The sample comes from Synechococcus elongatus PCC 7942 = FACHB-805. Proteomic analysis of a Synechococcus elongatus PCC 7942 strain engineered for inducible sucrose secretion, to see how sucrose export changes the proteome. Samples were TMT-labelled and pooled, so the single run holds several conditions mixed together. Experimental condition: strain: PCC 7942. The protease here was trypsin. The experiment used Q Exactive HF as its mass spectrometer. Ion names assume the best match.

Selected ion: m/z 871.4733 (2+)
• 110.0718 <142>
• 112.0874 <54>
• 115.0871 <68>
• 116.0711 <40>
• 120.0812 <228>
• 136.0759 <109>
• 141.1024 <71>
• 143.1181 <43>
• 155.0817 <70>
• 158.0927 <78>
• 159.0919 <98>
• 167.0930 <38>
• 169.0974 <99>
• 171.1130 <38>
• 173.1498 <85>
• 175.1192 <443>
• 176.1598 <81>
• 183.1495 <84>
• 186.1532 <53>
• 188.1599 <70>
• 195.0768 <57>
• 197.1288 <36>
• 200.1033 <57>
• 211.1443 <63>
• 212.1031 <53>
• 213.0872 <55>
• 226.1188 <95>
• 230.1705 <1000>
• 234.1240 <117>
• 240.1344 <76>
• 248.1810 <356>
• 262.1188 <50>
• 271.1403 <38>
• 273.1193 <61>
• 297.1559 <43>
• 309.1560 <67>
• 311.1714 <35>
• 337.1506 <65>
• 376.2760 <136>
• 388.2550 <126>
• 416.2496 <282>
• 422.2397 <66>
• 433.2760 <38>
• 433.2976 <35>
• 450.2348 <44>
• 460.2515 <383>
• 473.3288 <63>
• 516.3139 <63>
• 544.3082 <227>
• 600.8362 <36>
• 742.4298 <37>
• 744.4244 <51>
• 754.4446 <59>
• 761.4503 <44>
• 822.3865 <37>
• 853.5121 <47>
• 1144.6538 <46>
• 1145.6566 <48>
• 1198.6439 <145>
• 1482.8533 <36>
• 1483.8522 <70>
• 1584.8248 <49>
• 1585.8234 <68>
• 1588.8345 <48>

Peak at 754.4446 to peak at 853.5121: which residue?
Between the peaks lies a gap of 99.0675, matching valine (V), for which the residue mass is 99.0684.

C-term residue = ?
Residue: arginine (R).

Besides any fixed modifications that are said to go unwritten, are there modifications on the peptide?
Yes; a TMT 6/10/11-plex tag on the N-terminus.

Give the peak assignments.
112.09 = imm R-NH3, 158.09 = y1-NH3, 159.09 = imm W, 175.12 = y1, 230.17 = cleaved tag, 273.12 = y2-NH3, 388.26 = a1, 416.25 = b1, 460.25 = y4, 516.31 = a2, 544.31 = b2, 754.44 = b4, 853.51 = b5, 1198.64 = y11

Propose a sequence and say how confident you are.
(tmt)-WQPLVSVQDGLDR
Probability: 99%

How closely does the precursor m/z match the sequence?
The calculated m/z is 871.4754, so the error is -2.4 ppm.

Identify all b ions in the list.
b1, b2, b4 and b5.

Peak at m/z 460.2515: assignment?
m/z 460.2515 is y4: the last 4 residues (GLDR), charge 1+.